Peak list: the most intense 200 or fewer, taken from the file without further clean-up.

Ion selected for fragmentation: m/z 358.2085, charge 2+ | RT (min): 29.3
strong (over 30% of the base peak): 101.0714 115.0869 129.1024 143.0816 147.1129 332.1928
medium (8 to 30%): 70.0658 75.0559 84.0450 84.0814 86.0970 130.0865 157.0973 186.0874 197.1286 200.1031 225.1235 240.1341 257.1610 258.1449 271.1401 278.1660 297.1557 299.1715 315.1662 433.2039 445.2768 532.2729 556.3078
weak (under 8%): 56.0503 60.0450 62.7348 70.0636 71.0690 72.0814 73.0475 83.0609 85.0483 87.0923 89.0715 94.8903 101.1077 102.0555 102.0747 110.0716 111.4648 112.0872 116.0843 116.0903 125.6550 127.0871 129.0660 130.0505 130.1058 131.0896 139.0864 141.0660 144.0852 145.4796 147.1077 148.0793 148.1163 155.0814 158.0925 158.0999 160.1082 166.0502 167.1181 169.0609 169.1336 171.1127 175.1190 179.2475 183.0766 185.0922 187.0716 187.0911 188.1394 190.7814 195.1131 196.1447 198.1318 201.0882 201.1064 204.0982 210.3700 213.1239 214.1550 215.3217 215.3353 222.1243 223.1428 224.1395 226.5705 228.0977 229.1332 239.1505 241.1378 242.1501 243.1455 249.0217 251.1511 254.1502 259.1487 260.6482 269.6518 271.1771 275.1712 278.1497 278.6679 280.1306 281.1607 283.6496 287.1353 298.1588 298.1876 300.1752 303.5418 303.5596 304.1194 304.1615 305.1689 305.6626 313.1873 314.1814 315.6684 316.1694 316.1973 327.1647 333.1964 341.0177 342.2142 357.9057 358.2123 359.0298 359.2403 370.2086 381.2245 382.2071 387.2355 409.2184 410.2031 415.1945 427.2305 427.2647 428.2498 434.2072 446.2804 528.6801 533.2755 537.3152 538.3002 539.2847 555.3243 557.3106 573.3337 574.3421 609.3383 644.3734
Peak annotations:
ion	m/z
y1	147.11
y2	275.17
y3	332.19
y4	445.28
y4^2	223.14
y5	573.33
y6	644.37
b2	143.08
b3	271.14
y1-18	129.10
y1-17	130.09
y2-18	257.16
y2-17	258.14
y3-18	314.18
y3-17	315.17
y4-18	427.26
y4-17	428.25
y5-17	556.31
a2	115.09
a3	243.15
internal GQ-28	158.09
internal LG	171.11
internal GQ	186.09
internal AQ	200.10
internal QL-28	214.16
internal QL	242.15
internal QLG	299.17
internal AQL	313.19
internal AQLG	370.21
internal QLGQ	427.23
imm. Q-17	84.05
imm. K-17	84.08
imm. L/I	86.10
imm. Q	101.07
imm. K	101.11
imm. Q-17+i	85.05
imm. Q+i	102.07
a2+i	116.09
y1-18+i	130.11
y1-17+i	131.09
b2+i	144.09
y1+i	148.12
internal GQ+i	187.09
internal AQ+i	201.11
y2-17+i	259.15
internal QLG+i	300.18
y3-17+i	316.17
y3+i	333.20
y4+i	446.28
y5-17+i	557.31
y5+i	574.34
Candidate peptides:
1. AAQLGQK	almost certain, 99%
Chemical formula: C30H54N10O10; Explained intensity: 66%; Cleavages seen: 6 of 6; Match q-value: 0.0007

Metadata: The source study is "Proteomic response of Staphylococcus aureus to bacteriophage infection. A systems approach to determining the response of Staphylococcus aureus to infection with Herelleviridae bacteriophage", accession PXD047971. The sample is from Staphylococcus aureus. Sample conditions: strain: SA191REV (sequence type 239); material: cells; medium: LB. Proteins were digested with trypsin. MS/MS acquired on Q Exactive HF.